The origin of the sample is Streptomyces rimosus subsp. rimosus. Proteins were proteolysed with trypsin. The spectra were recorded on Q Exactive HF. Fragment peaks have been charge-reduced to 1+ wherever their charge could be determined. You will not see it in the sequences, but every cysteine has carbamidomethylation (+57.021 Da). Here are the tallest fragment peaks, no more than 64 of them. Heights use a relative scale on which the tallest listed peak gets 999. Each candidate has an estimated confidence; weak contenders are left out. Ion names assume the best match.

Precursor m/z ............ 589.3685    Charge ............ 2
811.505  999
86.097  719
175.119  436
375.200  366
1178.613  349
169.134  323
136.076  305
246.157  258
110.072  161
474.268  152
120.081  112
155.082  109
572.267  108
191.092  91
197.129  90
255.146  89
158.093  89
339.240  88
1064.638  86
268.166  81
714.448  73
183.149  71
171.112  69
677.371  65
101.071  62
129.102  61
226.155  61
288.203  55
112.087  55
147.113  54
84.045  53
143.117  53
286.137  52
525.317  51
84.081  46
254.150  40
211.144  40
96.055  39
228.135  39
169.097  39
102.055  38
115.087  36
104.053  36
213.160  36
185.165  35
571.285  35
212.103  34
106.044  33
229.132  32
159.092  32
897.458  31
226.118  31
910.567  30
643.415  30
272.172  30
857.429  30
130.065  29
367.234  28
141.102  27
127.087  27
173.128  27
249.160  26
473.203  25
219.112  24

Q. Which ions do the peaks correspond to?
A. 84.05 is E-H2O immonium | 86.10 is L/I immonium | 102.06 is E immonium | 112.09 is R-NH3 immonium | 127.09 is int GP-CO | 141.10 is int PA-CO | 143.12 is a2 | 155.08 is int GP | 158.09 is y1-NH3 | 169.10 is int PA | 169.13 is int PV-CO | 171.11 is b2 | 175.12 is y1 | 197.13 is int PV | 254.15 is int GPV | 268.17 is b3 | 288.20 is y2 | 339.24 is a4 | 367.23 is b4 | 643.42 is y5 | 714.45 is y6 | 811.51 is y7 | 910.57 is y8 | 1064.64 is y10

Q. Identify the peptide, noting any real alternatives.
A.
1) IGPVPALELIR (prob. 99%)

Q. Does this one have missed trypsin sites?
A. None.